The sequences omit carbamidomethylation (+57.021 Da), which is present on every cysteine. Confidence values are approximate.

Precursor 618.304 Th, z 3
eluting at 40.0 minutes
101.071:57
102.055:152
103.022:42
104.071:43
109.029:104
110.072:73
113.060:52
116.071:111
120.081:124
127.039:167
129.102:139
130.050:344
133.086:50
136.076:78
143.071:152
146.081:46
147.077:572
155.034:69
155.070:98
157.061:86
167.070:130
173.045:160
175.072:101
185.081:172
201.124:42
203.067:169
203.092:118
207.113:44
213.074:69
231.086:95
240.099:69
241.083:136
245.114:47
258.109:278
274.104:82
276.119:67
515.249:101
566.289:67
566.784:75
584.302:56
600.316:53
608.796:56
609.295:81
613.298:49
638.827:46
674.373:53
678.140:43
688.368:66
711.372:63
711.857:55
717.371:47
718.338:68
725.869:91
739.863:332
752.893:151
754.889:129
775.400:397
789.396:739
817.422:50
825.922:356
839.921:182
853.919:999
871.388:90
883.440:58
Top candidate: SDAASPRGEPRAPWVEQ
Conf.: high
Mods: none; Elemental formula: C79H121N25O27; Intensity explained: 52%; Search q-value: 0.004; Protein: HLA class I histocompatibility antigen, C alpha chain (HLA-C, P10321); Protein's organism: Homo sapiens; Neutral mass: 1851.890 Da; Order taken from the database: P6-E9, P10-W14
Marked peaks:
imm. Q 101.071
imm. E 102.055
y1-NH3+ 130.050
y1+ 147.077
a2+ 175.072
b2+ 203.067
y2-H2O+ 258.109
b3+ 274.104
y2+ 276.119
y12++ 711.372
b14++ 739.863
y13++ 754.889
b15++ 789.396
y15++ 825.922
b16++ 853.919
b9+ 871.388
y16++ 883.440

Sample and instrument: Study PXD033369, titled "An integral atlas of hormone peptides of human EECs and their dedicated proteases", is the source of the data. The sample under study is from Homo sapiens. Sample conditions: genotype: wild type. Proteolytic digestion was not part of the sample preparation. Instrument = Orbitrap Exploris 480.